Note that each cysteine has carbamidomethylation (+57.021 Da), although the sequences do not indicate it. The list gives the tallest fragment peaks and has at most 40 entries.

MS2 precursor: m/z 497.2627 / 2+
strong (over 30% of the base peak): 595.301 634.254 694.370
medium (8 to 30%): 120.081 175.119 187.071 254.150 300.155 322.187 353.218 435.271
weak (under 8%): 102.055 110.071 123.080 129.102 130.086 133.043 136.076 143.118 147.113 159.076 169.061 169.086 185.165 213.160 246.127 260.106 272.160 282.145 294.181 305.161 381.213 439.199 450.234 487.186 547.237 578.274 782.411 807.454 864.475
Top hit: EGIVCIFR
Certainty: 0.99
Modifications: only the fixed ones
Formula: C44H72N12O12S
Theoretical neutral mass: 992.5113 Da
Precursor error: -0.5 ppm
Backbone bonds with an ion: 7 of 7
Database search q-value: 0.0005
Observed mass: 992.511 Da
Assignments: 175.119 (y1), 322.187 (y2), 435.271 (y3), 595.301 (y4), 694.370 (y5), 807.454 (y6), 864.475 (y7), 187.071 (b2), 300.155 (b3), 305.161 (y2-NH3), 578.274 (y4-NH3), 169.061 (b2-H2O), 282.145 (b3-H2O), 381.213 (b4-H2O), 102.055 (a1), 159.076 (a2), 272.160 (a3), 185.165 (int. IV-CO), 213.160 (int. IV), 260.106 (int. VC), 120.081 (immonium F), 133.043 (immonium C(cam))

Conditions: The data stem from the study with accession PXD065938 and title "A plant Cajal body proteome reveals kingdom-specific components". The sample derives from Nicotiana benthamiana. Conditions of this sample: material: leaf nuclear fractions and isolated Cajal bodies; extract: fluorescence-activated sorted nuclei and particles, crosslink reversed; method: label-free, Orbitrap Exploris 480, top20 HCD; pooled peak list. Protease used: trypsin. Fragment m/z values are singly charged equivalents where a charge could be assigned, and as recorded otherwise.